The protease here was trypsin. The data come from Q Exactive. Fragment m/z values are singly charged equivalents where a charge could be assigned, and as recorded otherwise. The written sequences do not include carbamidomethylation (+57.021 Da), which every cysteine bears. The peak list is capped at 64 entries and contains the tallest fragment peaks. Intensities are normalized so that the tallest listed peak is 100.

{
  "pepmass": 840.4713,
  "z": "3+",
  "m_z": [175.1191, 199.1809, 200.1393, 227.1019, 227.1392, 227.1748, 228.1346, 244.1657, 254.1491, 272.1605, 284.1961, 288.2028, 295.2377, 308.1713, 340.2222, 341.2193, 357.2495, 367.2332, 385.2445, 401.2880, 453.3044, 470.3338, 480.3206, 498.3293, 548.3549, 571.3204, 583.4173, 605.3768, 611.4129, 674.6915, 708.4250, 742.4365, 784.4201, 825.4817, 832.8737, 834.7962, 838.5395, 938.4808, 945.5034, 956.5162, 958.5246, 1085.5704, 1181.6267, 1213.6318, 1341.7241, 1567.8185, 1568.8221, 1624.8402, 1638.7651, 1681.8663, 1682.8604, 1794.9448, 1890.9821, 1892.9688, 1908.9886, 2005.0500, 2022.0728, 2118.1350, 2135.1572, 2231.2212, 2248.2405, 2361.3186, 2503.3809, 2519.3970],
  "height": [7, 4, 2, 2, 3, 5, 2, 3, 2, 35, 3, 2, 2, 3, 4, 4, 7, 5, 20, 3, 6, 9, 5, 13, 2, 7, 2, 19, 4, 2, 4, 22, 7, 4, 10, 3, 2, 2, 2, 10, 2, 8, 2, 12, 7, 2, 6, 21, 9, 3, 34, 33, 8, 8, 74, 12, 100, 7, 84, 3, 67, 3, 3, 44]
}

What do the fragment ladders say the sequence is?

A precursor at m/z 840.4713 with charge 3+ means a neutral mass of 2518.392 Da.

With water plus a proton (19.018) as the starting point, the y ladder from the C-terminus reads:
y1 175.1191: +156.1013 = R
y2 288.2028: +113.0837 = L/I
y3 401.2880: +113.0852 = L/I
y4 548.3549: +147.0669 = F
y5 605.3768: +57.0219 = G
y6 742.4365: +137.0597 = H
y(n) 1085.5704: +343.1339 = an unresolved gap
y(n) 1213.6318: +128.0614 = Q
y(n) 1341.7241: +128.0923 = K
y(n) 1567.8185: +226.0944 = a mass that would fit E + P
y(n) 1624.8402: +57.0217 = G
y(n) 1681.8663: +57.0261 = G
y(n) 1794.9448: +113.0785 = L/I
y(n) 1908.9886: +114.0438 = N
y(n) 2022.0728: +113.0842 = L/I
y(n) 2135.1572: +113.0844 = L/I
y(n) 2248.2405: +113.0833 = L/I
y(n) 2361.3186: +113.0781 = L/I
Remainder from the last y ion to MH+: 158.08 = a mass that would fit A + S, or G + T

Here is the b series, read from the N-terminus and starting from a proton (1.007):
b(n) 272.1605: +271.1532 = an unresolved gap
b(n) 385.2445: +113.0840 = L/I
b(n) 498.3293: +113.0848 = L/I
b(n) 611.4129: +113.0836 = L/I
b(n) 838.5395: +227.1266 = a mass that would fit A + R, or L/I + N, or Q + V

Reading, N- to C-terminus: {158.08}LLLLNLGG{226.0944}KQ{343.1339}HGFLLR (unresolved stretches are given as masses). Each L may be isoleucine.

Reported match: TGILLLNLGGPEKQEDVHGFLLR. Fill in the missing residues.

TG accounts for the 158.08 gap (calc. 158.069).
PE accounts for the 226.0944 gap (calc. 226.095).
EDV accounts for the 343.1339 gap (calc. 343.138).
Calculated mass 2518.391 Da; observed 2518.392 Da.

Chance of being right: 99%
Assignments: [(175.1191, "y1"), (199.1809, "internal-IL-28"), (200.1393, "internal-LN-28"), (227.1019, "internal-PE"), (227.1748, "internal-IL"), (228.1346, "internal-LN"), (244.1657, "a3"), (254.1491, "b3-18"), (272.1605, "b3"), (284.1961, "internal-GIL"), (288.2028, "y2"), (341.2193, "internal-LLN"), (357.2495, "a4"), (367.2332, "b4-18"), (385.2445, "b4"), (401.2880, "y3"), (470.3338, "a5"), (480.3206, "b5-18"), (498.3293, "b5"), (548.3549, "y4"), (583.4173, "a6"), (605.3768, "y5"), (611.4129, "b6"), (708.4250, "b7-17"), (742.4365, "y6"), (784.4201, "y13^2+"), (834.7962, "prec-17^3+"), (838.5395, "b8"), (1085.5704, "y9"), (1213.6318, "y10"), (1341.7241, "y11"), (1567.8185, "y13"), (1624.8402, "y14"), (1681.8663, "y15"), (1794.9448, "y16"), (1890.9821, "y17-18"), (1908.9886, "y17"), (2005.0500, "y18-17"), (2022.0728, "y18"), (2118.1350, "y19-17"), (2135.1572, "y19"), (2231.2212, "y20-17"), (2248.2405, "y20"), (2361.3186, "y21"), (2519.3970, "prec")]